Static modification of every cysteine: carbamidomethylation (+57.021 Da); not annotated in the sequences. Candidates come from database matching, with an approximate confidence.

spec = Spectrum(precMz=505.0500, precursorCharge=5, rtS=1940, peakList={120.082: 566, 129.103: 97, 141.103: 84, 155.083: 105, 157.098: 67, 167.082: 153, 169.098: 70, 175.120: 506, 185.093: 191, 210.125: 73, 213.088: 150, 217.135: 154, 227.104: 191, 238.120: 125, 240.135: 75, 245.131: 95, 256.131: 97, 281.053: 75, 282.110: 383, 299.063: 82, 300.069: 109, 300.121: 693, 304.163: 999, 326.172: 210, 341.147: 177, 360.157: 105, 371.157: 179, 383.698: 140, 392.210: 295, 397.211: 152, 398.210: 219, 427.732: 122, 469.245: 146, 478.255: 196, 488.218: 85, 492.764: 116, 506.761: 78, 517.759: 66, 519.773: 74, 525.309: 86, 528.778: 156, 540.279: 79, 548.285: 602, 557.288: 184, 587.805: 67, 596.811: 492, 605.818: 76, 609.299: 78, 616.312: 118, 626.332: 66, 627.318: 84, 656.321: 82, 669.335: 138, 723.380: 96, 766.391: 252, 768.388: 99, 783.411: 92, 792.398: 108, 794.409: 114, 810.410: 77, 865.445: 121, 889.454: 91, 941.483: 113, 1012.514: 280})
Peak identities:
175.120 y1
304.163 y2
783.411 y6
392.210 y6(2+)
427.732 y7(2+)
478.255 y8(2+)
528.778 y9(2+)
557.288 y10(2+)
605.818 y11(2+)
245.131 b2
360.157 b3
488.218 b4
616.312 b5
941.483 b8
1012.514 b9
506.761 b9(2+)
656.321 b12(2+)
669.335 y5-17
766.391 y6-17
383.698 y6-17(2+)
469.245 y8-18(2+)
519.773 y9-18(2+)
548.285 y10-18(2+)
596.811 y11-18(2+)
217.135 a2
141.103 internal AP-28
155.083 internal PG
157.098 internal PS-28
167.082 internal PS-18
169.098 internal AP
185.093 internal PS
213.088 internal PD
227.104 internal PE
238.120 internal APS-18
256.131 internal APS
282.110 internal PSD-18
300.121 internal PSD
326.172 internal PEV
341.147 internal PDQ
371.157 internal APSD
397.211 internal PEVA
609.299 internal PPREE
120.082 F immonium
Hits:
- FPDQKPEVAPSDPGTTAPPREER (0.90)
Modifications: none | Calculated monoisotopic mass: 2520.2245 Da | Precursor mass error: -4.3 ppm | Bond coverage: 14 of 22 | From protein: Rabphilin-3A (RPH3A, Q9Y2J0) | Taxon: Homo sapiens

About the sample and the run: Sampled organism(s): Homo sapiens. Protease for the digest: trypsin. Fragmentation method: HCD.